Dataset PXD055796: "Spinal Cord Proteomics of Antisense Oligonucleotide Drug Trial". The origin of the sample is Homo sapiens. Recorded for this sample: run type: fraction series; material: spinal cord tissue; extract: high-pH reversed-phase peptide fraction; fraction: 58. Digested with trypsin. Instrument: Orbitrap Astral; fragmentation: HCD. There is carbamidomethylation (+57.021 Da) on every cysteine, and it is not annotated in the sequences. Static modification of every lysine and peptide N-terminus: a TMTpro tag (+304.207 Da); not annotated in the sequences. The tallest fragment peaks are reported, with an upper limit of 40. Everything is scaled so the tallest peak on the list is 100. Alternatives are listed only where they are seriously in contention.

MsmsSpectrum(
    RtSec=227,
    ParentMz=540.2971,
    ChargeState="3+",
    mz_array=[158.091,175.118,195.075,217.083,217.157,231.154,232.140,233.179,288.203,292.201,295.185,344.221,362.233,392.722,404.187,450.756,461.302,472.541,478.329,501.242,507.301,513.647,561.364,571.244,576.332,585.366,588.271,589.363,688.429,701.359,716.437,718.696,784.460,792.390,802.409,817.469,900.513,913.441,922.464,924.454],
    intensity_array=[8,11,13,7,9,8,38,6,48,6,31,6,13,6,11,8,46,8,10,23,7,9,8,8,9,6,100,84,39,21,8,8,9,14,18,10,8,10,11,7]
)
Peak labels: 175.118 (y1 +R), 232.140 (y2 +G), 404.187 (y4 +GD), 501.242 (y5 +P), 588.271 (y6 +S), 701.359 (y7 +I), 802.409 (y8 +T), 362.233 (b1 +G), 461.302 (b2 +V), 589.363 (b3 +Q), 688.429 (b4 +V), 817.469 (b5 +E), 158.091 (y1-NH3), 571.244 (y6-NH3), 913.441 (y9-H2O), 900.513 (b6-H2O), 561.364 (a3)
Candidates, best first:
#1 GVQVETISPGDGR	high, 99%
PTMs: only the fixed ones | Elemental formula: C62[13C]7H116N18[15N]2O24 | Intensity explained: 64% | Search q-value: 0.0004 | Taxon: Homo sapiens